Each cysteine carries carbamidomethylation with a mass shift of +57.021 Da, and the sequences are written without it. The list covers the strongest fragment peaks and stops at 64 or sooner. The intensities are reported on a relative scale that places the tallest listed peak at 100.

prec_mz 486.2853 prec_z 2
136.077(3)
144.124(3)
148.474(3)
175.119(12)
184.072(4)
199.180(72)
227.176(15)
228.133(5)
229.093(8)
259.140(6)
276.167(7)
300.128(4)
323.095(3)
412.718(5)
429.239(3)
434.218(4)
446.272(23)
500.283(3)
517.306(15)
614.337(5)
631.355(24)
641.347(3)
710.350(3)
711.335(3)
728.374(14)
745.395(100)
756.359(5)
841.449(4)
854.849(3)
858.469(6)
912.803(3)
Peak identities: 175.119 y1+; 199.180 a2+; 227.176 b2+; 228.133 internal IN; 229.093 internal NN; 259.140 y2-NH3+; 276.167 y2+; 300.128 internal NNA; 446.272 y4+; 500.283 y5-NH3+; 517.306 y5+; 631.355 y6+; 728.374 y7-NH3+; 745.395 y7+; 841.449 y8-NH3+
Top hit: LINNAGITR
P(correct): 99%
Modified residues: none
Elemental formula: C41H74N14O13
Calculated mass: 970.5560 Da
Intensity explained: 85%
Backbone bonds with an ion: 6 of 8
Precursor neutral mass: 970.556 Da
Peptide ends: one end was not made by the enzyme
Residues whose order the peaks leave open: G6-I7

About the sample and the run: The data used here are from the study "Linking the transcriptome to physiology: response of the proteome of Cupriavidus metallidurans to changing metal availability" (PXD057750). Organism of origin: Cupriavidus metallidurans CH34. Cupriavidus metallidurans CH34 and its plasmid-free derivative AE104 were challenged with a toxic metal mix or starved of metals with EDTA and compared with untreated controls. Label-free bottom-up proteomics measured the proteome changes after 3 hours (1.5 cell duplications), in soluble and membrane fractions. Sample conditions: medium: Tris-buffered mineral salt medium with sodium gluconate. The proteins were cleaved with trypsin. How were the spectra acquired? On Orbitrap Exploris 480, using HCD.